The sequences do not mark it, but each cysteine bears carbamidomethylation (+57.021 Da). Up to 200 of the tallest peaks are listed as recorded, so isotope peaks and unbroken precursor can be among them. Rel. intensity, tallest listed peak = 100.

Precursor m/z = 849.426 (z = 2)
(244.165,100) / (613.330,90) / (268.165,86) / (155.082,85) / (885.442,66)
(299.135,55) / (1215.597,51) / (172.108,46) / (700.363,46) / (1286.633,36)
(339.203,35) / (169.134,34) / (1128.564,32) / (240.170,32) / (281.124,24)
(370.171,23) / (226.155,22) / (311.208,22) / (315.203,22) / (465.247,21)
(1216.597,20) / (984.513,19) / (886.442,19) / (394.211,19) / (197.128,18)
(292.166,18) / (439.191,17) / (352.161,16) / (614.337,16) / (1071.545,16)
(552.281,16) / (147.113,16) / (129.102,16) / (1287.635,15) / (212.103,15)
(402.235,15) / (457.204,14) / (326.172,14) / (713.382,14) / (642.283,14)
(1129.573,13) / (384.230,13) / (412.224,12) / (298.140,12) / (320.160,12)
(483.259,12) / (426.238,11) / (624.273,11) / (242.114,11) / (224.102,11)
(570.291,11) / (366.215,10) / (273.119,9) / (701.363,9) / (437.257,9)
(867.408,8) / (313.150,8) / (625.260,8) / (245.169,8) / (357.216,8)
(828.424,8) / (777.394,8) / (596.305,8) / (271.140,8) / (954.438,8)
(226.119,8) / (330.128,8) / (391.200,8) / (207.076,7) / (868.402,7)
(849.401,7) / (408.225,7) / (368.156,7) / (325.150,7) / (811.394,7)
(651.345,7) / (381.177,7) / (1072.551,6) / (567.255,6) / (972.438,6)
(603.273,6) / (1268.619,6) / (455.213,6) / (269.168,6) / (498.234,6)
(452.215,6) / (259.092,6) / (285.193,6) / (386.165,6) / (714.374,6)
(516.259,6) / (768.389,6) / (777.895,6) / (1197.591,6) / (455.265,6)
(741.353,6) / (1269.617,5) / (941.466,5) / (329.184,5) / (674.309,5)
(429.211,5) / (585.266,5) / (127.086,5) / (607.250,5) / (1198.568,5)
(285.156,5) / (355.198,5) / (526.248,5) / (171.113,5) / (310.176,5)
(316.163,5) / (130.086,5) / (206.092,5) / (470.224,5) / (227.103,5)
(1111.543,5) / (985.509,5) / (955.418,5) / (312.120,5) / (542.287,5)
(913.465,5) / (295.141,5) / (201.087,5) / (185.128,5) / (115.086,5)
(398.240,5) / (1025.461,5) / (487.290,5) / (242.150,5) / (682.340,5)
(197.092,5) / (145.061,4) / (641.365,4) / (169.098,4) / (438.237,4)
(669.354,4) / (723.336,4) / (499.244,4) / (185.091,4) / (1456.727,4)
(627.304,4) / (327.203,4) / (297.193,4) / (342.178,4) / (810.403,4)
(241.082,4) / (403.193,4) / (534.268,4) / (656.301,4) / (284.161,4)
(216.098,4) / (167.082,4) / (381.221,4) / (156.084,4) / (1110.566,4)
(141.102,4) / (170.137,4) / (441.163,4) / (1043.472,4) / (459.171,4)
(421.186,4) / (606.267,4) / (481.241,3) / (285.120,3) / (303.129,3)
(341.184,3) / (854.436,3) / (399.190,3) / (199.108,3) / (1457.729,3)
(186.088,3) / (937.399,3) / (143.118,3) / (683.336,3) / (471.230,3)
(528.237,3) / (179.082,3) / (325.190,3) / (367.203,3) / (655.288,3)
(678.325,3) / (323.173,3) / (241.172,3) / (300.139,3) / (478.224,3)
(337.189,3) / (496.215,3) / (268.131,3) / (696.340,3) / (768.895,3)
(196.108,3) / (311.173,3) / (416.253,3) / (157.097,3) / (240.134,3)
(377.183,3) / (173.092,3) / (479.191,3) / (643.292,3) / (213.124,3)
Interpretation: GSPGLASGSVGQSPNSAPK (confidence 0.99)
Chemical formula: C70H116N22O27
Explained intensity: 63%
Neutral mass: 1696.837 Da
Residues whose order the peaks leave open: G1-S2, P14-N15
Marked peaks:
* 127.086 = internal PG-28
* 129.102 = y1-18
* 130.086 = y1-17
* 141.102 = internal AP-28
* 143.118 = internal GL-28
* 145.061 = b2
* 147.113 = y1
* 155.082 = internal PG
* 156.084 = internal PG+i
* 157.097 = internal VG
* 167.082 = internal SP-18
* 169.098 = internal AP
* 171.113 = internal GL
* 185.091 = internal SP
* 185.128 = internal LA
* 186.088 = internal GQ
* 212.103 = internal PN
* 216.098 = internal QS
* 224.102 = b3-18
* 226.155 = y2-18
* 242.114 = b3
* 242.150 = internal GLA
* 244.165 = y2
* 245.169 = y2+i
* 268.165 = internal PGL
* 269.168 = internal PGL+i
* 271.140 = a4
* 273.119 = internal GQS
* 281.124 = b4-18
* 285.156 = internal VGQ
* 295.141 = internal QSP-18
* 297.193 = y3-18
* 299.135 = b4
* 300.139 = b4+i
* 303.129 = internal ASGS
* 313.150 = internal QSP
* 315.203 = y3
* 329.184 = internal GLAS
* 339.203 = internal PGLA
* 355.198 = internal SPGL
* 370.171 = internal GQSP
* 386.165 = internal SPNS
* 394.211 = b5-18
* 402.235 = y4
* 412.224 = b5
* 426.238 = internal PGLAS
* 455.265 = a6
* 465.247 = b6-18
* 483.259 = b6
* 552.281 = b7-18
* 570.291 = b7
* 596.305 = y6-17
* 613.330 = y6
* 614.337 = y6+i
* 627.304 = b8
* 700.363 = y7
* 701.363 = y7+i
* 768.389 = y17-18^2
* 768.895 = y17-18^2+i
* 777.394 = y17^2
* 777.895 = y17^2+i
* 810.403 = y8-18
* 811.394 = y8-17
* 828.424 = y8
* 885.442 = y9
* 886.442 = y9+i
* 984.513 = y10
* 985.509 = y10+i
* 1071.545 = y11
* 1072.551 = y11+i
* 1111.543 = y12-17
* 1128.564 = y12
* 1129.573 = y12+i
* 1197.591 = y13-18
* 1198.568 = y13-17
* 1215.597 = y13
* 1216.597 = y13+i
* 1268.619 = y14-18
* 1269.617 = y14-18+i
* 1286.633 = y14
* 1287.635 = y14+i
* 1456.727 = y16
* 1457.729 = y16+i

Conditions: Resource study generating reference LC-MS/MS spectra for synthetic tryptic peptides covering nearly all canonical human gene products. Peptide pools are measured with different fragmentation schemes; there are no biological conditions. Sample details: run type: standard. Dissociation method: HCD. Material: synthetic peptides.